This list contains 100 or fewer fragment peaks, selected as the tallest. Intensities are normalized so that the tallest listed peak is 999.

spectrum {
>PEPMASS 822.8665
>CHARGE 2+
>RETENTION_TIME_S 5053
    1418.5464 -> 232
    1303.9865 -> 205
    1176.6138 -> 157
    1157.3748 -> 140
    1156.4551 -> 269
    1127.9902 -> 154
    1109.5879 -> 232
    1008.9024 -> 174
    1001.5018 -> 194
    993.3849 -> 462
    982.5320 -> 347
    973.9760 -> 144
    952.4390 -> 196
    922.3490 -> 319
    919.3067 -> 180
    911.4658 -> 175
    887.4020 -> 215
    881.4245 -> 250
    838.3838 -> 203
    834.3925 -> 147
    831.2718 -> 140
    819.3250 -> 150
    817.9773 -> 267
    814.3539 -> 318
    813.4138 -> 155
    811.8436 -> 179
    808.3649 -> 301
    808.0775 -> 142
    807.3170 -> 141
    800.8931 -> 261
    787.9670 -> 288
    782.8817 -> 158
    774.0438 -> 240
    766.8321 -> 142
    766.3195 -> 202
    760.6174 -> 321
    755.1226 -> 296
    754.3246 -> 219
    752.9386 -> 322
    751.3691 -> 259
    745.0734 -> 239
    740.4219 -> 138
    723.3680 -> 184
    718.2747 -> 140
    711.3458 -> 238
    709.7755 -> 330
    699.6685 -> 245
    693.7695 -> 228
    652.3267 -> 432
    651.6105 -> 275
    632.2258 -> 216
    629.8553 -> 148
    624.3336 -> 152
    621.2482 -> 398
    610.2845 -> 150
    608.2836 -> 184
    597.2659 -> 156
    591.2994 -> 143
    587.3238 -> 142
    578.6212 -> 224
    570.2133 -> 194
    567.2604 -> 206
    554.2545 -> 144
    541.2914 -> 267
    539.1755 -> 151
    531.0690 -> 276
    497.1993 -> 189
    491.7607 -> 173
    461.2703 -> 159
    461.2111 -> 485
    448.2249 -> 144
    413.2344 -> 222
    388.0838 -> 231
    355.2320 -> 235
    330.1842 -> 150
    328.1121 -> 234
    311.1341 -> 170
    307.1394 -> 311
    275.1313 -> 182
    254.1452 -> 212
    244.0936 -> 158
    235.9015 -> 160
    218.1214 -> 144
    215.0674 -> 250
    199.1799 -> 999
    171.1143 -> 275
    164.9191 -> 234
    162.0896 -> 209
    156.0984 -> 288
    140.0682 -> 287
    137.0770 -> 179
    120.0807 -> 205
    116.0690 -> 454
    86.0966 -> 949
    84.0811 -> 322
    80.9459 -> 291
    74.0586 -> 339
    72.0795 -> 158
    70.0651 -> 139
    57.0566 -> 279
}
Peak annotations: 307.1394 y2 +C(cam)K, 461.2111 y4 +GP, 621.2482 y5 +C(cam), 807.3170 y6 +W, 922.3490 y7 +D, 993.3849 y8 +A, 497.1993 y8^2, 1156.4551 y9 +Y, 1418.5464 y11 +DF, 709.7755 y11^2, 766.3195 y12^2 +L, 652.3267 b5, 723.3680 b6 +A, 838.3838 b7 +D, 570.2133 y9-NH3^2, 199.1799 a2, 624.3336 a5, 814.3539 p-NH3^2, 70.0651 imm. P, 84.0811 imm. K-NH3, 86.0966 imm. L/I, 120.0807 imm. F
Leading candidate: LLDFYADWC(cam)GPC(cam)K
Probability correct: 99%
Lower-ranked matches: none
PTMs: carbamidomethylation on C9 and carbamidomethylation on C12
Theoretical neutral mass: 1643.7112 Da
Intensity explained: 31%
Bonds covered: 9 of 12
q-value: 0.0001
Taxon: Haloferax mediterranei
Precursor neutral mass: 1643.718 Da
Residues the ladder does not order: D3-F4, G10-P11, C12-K13

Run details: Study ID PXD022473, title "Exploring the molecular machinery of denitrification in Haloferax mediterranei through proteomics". Species: Haloferax mediterranei ATCC 33500. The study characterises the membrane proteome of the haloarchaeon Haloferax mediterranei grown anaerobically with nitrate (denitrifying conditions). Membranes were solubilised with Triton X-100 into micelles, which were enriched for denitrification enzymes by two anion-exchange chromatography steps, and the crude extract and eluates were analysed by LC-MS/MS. Recorded for this sample: strain: R-4 (ATCC 33500); material: membrane fraction (detergent micelles); genotype: wild type; treatment: anaerobic with 50 mM nitrate (denitrifying); time: 6 days anaerobic incubation; medium: 20% salt water with 0.5% yeast extract; extract: Triton X-100 solubilised membrane proteins; method: reversed-phase peptide LC, positive ESI QTOF, Auto MS/MS. Peptides were generated by digestion with trypsin. Fragmentation | CID.